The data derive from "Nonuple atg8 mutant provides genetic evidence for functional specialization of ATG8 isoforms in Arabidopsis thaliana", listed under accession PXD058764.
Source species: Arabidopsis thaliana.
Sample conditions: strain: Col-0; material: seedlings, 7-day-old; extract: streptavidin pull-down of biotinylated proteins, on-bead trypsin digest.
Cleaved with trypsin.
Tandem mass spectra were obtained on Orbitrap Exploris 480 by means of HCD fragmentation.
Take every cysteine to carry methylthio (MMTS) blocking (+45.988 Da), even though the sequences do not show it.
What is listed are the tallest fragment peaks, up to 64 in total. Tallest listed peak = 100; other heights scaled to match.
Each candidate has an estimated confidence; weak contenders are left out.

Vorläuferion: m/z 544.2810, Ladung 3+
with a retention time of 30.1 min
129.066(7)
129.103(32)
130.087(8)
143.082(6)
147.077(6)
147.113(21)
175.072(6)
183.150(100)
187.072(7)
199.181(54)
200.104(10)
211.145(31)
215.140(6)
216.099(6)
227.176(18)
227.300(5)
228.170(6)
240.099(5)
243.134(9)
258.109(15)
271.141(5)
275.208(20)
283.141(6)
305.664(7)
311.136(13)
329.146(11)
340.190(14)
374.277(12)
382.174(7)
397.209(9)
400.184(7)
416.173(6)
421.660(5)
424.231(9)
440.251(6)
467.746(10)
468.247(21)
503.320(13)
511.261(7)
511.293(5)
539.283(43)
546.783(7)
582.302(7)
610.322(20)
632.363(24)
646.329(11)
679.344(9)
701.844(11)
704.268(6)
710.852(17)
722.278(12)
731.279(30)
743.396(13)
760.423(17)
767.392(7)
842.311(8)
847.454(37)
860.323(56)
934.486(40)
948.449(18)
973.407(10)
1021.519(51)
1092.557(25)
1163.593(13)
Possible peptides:
1) PIEGAAASSSQEEVKK (99%)
Modifications: none; Error: +0.1 ppm; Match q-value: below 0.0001; Precursor neutral mass: 1629.821 Da
Interpreted peaks: 129.066 is internal GA; 129.103 is y1-H2O; 130.087 is y1-NH3; 143.082 is internal AA; 147.077 is internal SS-CO; 147.113 is y1; 175.072 is internal SS; 183.150 is a2; 187.072 is internal EG; 200.104 is internal GAA; 211.145 is b2; 215.140 is internal IE-CO; 216.099 is internal SQ; 228.170 is internal VK; 240.099 is internal QE-H2O; 243.134 is internal IE; 258.109 is internal QE; 271.141 is internal GAAA; 275.208 is y2; 329.146 is internal EGAA; 340.190 is b3; 374.277 is y3; 397.209 is b4; 424.231 is y7^2+; 440.251 is a5; 467.746 is y8^2+; 468.247 is b5; 503.320 is y4; 511.261 is y9^2+; 511.293 is a6; 539.283 is b6; 546.783 is y10^2+; 582.302 is y11^2+; 610.322 is b7; 632.363 is y5; 646.329 is y13^2+; 679.344 is b8-H2O; 701.844 is y14-H2O^2+; 710.852 is y14^2+; 743.396 is y6-NH3; 760.423 is y6; 767.392 is y15^2+; 847.454 is y7; 934.486 is y8; 1021.519 is y9; 1092.557 is y10; 1163.593 is y11